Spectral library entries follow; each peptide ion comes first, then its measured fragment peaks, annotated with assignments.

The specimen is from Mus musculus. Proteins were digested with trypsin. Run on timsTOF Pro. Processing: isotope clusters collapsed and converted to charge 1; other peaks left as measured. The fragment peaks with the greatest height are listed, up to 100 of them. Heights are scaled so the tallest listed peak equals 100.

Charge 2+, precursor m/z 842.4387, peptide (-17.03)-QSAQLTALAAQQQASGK
[272.145] 11.0
[287.134] 5.9 internal SAQ
[294.103] 8.2
[362.199] 20.2 y4
[370.172] 2.0 a4
[384.220] 5.8
[398.168] 83.1 b4
[423.079] 1.8
[452.283] 4.5
[466.272] 6.5
[473.231] 15.2 y5-NH3
[490.262] 19.6 y5
[499.269] 4.1
[511.248] 22.7 b5
[512.286] 4.4
[577.266] 3.6
[582.283] 6.4
[584.306] 3.8
[584.780] 6.4
[594.290] 74.7 b6-H2O
[596.280] 4.1
[600.304] 8.4 y6-H2O
[613.302] 14.2
[618.318] 21.9 y6
[629.281] 7.0
[634.805] 10.7
[655.345] 5.2 a7
[665.328] 34.6 b7-H2O
[666.344] 13.5
[683.340] 25.5 b7
[685.378] 5.6
[710.342] 5.5
[711.372] 5.2
[725.891] 5.7
[737.389] 6.1
[764.413] 5.0
[767.353] 7.4
[768.388] 4.8
[780.402] 9.8
[783.413] 5.5
[797.425] 5.8
[802.310] 8.6
[817.414] 20.9 y8
[818.442] 7.1
[833.442] 8.2 prec-H2O²⁺
[867.459] 2.1 b9
[869.471] 5.4
[888.457] 100.0 y9
[890.449] 3.8
[938.495] 3.5 b10
[967.442] 7.7
[984.516] 4.4 y10-NH3
[1001.525] 13.4 y10
[1026.484] 8.8
[1072.478] 4.1
[1072.581] 23.4 y11
[1173.620] 17.5 y12
[1174.602] 13.0
[1175.621] 5.3
[1289.740] 3.3
[1365.698] 2.3
Chance of being right: 99%

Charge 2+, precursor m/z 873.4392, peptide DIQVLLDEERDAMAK
[201.117] 7.0
[270.142] 8.3
[324.224] 6.3
[339.168] 4.6 b3-H2O
[357.181] 5.4 b3
[358.172] 16.5
[421.236] 5.6
[437.292] 5.5
[456.232] 12.1
[459.307] 1.7
[512.259] 6.0
[535.295] 7.0
[552.315] 5.0
[569.329] 6.6 b5
[584.318] 1.6
[586.785] 9.5
[645.835] 7.1
[657.398] 5.9
[682.356] 2.0
[684.371] 4.3
[699.409] 5.9
[712.390] 4.4
[732.372] 3.9
[759.387] 11.5 y13²⁺
[792.457] 4.8
[822.413] 4.7
[830.378] 3.4
[836.983] 7.2
[842.434] 6.1
[843.422] 11.1
[865.435] 6.3
[871.418] 6.9
[875.470] 3.4
[897.450] 5.3
[926.487] 7.8 b8
[929.446] 2.5
[931.276] 2.2
[931.441] 3.6 y8-H2O
[932.424] 10.1 y8-NH3
[946.480] 3.5
[949.453] 5.8 y8
[951.435] 3.6
[1064.479] 6.5 y9
[1065.449] 5.4
[1067.469] 4.8
[1081.518] 4.3
[1143.609] 4.0
[1177.543] 5.1 y10
[1177.584] 3.4
[1272.630] 2.0 y11-H2O
[1290.620] 14.9 y11
[1315.583] 4.7
[1389.742] 3.2
[1390.712] 9.6
[1392.742] 4.7
[1397.704] 2.2 b12
[1415.797] 2.2
[1528.731] 3.2 b13
[1745.857] 100.0
Chance of being right: 99%